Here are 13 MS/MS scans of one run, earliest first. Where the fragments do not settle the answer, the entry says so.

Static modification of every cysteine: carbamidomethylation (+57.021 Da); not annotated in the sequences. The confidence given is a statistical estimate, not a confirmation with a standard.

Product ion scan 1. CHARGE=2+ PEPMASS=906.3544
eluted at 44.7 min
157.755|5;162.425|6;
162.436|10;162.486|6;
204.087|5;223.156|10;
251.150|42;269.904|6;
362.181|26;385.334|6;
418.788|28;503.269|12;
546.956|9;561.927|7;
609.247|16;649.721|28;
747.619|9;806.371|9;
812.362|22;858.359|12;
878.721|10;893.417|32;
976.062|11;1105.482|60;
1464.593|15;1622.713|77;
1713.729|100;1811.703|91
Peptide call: HLECS[+79.9663]PDSSSEWAAR (0.90)
Matched peaks:
503.269,y4
806.371,y7
893.417,y8
1105.482,y10
251.150,b2
362.181,b3-18
609.247,b5-98
223.156,a2
1811.703,precursor

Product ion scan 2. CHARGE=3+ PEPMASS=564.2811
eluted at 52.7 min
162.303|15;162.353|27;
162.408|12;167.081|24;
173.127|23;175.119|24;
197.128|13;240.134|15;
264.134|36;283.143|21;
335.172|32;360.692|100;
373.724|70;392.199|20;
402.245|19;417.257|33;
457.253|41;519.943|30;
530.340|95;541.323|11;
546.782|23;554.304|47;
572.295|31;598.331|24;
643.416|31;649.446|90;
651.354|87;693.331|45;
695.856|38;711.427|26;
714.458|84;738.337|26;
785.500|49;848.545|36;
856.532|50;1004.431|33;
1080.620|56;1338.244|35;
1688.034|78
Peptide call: QS[+79.9663]SLDSHAAALLNRK (0.55); alternatively QSS[+79.9663]LDSHAAALLNRK (0.45)
Same sequence; the site is what is uncertain.
Matched peaks (best match):
417.257,y3
530.340,y4
643.416,y5
714.458,y6
785.500,y7
856.532,y8
1080.620,y10
598.331,y11^2+

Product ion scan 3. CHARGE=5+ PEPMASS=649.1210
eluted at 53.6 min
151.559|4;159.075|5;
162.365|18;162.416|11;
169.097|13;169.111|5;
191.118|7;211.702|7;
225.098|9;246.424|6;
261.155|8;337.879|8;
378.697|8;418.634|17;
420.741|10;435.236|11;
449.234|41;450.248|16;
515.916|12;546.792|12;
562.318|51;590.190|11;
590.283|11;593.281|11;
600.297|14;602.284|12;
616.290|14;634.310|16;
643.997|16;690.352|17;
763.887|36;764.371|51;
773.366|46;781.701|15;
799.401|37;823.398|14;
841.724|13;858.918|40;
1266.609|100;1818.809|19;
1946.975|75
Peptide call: APSHIYGGHSSHVTNVAFLHDDSHLISTGGK (0.90)
Matched peaks:
261.155,y3
449.234,y5
562.318,y6
450.248,y9^2+
1266.609,y12
690.352,y13^2+
763.887,y14^2+
799.401,y15^2+
169.097,b2
616.290,b12^2+
773.366,b15^2+
515.916,b15^3+
781.701,b22^3+
764.371,b15-18^2+
159.075,int(TG)
225.098,int(SH)
435.236,int(PSHI)

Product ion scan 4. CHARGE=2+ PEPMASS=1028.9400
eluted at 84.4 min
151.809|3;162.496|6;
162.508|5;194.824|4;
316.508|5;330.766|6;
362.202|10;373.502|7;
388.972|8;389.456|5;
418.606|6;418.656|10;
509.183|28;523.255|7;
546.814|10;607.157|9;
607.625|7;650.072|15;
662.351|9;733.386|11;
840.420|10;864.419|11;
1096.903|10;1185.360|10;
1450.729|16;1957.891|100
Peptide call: [+42.0106]-MEHS[+79.9663]PTTSSLMASNVTNK (0.90)
Matched peaks:
362.202,y3
662.351,y6
733.386,y7
864.419,y8
1450.729,y14
607.157,b4
509.183,b4-98

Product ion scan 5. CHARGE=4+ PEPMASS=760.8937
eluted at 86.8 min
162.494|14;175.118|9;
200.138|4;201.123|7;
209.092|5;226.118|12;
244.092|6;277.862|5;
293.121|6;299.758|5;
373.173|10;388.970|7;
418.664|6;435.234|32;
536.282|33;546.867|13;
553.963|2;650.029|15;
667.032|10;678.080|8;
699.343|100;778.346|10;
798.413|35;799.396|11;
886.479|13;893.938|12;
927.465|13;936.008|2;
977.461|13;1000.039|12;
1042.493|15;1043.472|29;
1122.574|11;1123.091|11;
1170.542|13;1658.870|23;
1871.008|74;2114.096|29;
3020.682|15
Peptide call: DKELQIHFKPGHVELVQDEVYTPYR (0.90)
Matched peaks:
175.118,y1
435.234,y3
536.282,y4
699.343,y5
798.413,y6
927.465,y7
1042.493,y8
1170.542,y9
373.173,b3
1658.870,b14
886.479,b15^2+
1871.008,b16
936.008,b16^2+
1000.039,b17^2+
667.032,b17^3+
2114.096,b18
893.938,y15-18^2+
226.118,b2-18
1122.574,b9-17
244.092,int(QD)

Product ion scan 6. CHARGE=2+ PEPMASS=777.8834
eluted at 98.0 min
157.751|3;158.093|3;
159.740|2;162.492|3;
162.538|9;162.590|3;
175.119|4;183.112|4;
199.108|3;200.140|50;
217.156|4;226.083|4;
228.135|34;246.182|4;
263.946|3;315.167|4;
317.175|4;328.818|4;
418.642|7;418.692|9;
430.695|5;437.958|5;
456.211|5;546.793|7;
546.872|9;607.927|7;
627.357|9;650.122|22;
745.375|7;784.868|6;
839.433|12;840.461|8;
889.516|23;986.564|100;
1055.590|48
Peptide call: NISSS[+79.9663]PPGYNLVVK (0.80); alternatively NISS[+79.9663]SPPGYNLVVK (0.10)
Same sequence; the site is what is uncertain.
Matched peaks (best match):
246.182,y2
889.516,y8
986.564,y9
228.135,b2
315.167,b3
1055.590,y10-98
200.140,a2

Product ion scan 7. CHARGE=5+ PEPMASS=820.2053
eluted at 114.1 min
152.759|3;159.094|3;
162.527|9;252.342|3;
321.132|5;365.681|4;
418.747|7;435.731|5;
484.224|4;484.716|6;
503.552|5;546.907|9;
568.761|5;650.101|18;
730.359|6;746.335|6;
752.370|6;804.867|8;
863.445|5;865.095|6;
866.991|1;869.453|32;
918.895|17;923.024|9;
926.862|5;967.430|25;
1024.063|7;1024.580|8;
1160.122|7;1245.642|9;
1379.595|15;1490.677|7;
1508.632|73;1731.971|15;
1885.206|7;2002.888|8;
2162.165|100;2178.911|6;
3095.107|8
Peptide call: HIDGAHVYENENEVGDGVDAMINQGVVKREDLFIVSK (0.90)
Matched peaks:
1731.971,y15
923.024,y16^2+
1024.063,y18^2+
2162.165,y19
1245.642,y23^2+
730.359,b7
365.681,b7^2+
568.761,b10^2+
1379.595,b12
1508.632,b13
503.552,b13^3+
918.895,b17^2+

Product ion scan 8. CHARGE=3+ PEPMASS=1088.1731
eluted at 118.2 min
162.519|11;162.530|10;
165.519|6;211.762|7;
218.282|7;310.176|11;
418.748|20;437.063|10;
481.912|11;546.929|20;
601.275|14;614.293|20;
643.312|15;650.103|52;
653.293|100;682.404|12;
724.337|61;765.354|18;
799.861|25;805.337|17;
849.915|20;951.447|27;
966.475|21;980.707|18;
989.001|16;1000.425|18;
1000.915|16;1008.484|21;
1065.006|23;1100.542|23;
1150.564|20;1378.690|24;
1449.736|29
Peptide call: VTQREHS[+79.9663]NEHVTESVADLLALEAPMDYK (0.40); alternatively VTQREHSNEHVT[+79.9663]ESVADLLALEAPMDYK (0.20); alternatively VT[+79.9663]QREHSNEHVTESVADLLALEAPMDYK (0.20); alternatively VTQREHSNEHVTES[+79.9663]VADLLALEAPMDYK (0.05)
Same sequence; the site is what is uncertain.
Matched peaks (best match):
310.176,y2
653.293,y5
724.337,y6
966.475,y8
1150.564,y10
1378.690,y12
1449.736,y13
1000.425,b17^2+
765.354,b13-98^2+
805.337,b13-18^2+
951.447,b17-98^2+

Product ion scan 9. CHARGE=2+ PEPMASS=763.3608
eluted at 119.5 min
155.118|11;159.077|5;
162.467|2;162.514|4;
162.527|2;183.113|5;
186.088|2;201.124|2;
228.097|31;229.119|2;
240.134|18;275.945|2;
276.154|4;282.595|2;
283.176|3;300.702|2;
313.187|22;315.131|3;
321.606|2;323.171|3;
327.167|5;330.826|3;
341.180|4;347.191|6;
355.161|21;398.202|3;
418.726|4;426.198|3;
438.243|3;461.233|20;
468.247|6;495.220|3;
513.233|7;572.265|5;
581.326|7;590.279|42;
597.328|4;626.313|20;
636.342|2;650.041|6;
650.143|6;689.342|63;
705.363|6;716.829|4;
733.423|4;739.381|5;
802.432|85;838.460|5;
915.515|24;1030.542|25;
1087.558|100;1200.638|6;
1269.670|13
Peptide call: SAS[+79.9663]LGDLLVENAEK (0.98)
Matched peaks:
276.154,y2
347.191,y3
461.233,y4
590.279,y5
689.342,y6
802.432,y7
915.515,y8
1030.542,y9
1087.558,y10
1200.638,y11
159.077,b2
572.265,y5-18
1269.670,y12-98
228.097,b3-98
341.180,b4-98
398.202,b5-98
513.233,b6-98
626.313,b7-98
838.460,b9-98
186.088,int(NA)
201.124,int(DL-28)
229.119,int(DL)
315.131,int(ENA)

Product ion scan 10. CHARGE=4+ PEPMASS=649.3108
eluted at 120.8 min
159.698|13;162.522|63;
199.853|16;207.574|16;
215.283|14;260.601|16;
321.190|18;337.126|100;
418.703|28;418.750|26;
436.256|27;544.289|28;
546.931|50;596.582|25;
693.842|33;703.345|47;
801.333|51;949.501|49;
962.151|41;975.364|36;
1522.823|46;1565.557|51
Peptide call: EQNFHYWALFDGHGGSGAALFAAK (0.60); alternatively other (0.40)
Matched peaks:
436.256,y4
949.501,y11
703.345,y15^2+
801.333,b6-18

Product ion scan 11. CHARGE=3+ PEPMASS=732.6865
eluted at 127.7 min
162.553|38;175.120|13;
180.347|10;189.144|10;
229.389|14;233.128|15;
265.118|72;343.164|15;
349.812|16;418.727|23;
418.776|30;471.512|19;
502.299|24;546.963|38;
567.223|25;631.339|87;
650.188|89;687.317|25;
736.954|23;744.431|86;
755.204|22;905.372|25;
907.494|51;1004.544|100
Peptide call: YEEEVHYLEPYLEEVVR (0.90)
Matched peaks:
175.120,y1
502.299,y4
631.339,y5
744.431,y6
907.494,y7
1004.544,y8
265.118,a2

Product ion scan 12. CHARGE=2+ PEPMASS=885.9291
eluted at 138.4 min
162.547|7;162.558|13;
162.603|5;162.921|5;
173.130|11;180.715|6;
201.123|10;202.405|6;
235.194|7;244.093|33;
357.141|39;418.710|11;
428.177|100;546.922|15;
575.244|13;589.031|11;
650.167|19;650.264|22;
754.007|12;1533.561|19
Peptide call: [+42.0106]-ADQAFVTLATTDNYAK (0.60); alternatively other (0.40)
Matched peaks:
357.141,b3
428.177,b4
575.244,b5
201.123,y2-17
244.093,int(DQ)

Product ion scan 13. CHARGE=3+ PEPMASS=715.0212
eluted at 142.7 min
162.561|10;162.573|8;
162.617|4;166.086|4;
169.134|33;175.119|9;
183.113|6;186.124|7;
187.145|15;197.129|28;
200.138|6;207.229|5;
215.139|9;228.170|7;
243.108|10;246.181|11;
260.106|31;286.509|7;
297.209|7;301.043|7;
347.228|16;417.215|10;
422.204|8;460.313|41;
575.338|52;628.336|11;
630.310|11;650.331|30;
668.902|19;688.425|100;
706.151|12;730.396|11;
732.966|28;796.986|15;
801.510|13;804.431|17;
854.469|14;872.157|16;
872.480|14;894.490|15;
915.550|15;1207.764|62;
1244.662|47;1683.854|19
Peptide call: GANPVFSKS[+79.9663]MENLLDITVK (0.85); alternatively GANPVFS[+79.9663]KSMENLLDITVK (0.15)
Same sequence; the site is what is uncertain.
Matched peaks (best match):
246.181,y2
347.228,y3
460.313,y4
575.338,y5
688.425,y6
801.510,y7
915.550,y8
243.108,b3
228.170,y2-18
1244.662,y11-98
730.396,y13-98^2+
422.204,b5-17

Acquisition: Species of origin: Carassius carassius. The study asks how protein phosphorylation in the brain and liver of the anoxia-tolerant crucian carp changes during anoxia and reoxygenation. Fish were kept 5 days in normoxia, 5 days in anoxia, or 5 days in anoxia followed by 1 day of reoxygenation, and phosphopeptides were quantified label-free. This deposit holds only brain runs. Digestion: trypsin. Note that the instrument was Q Exactive.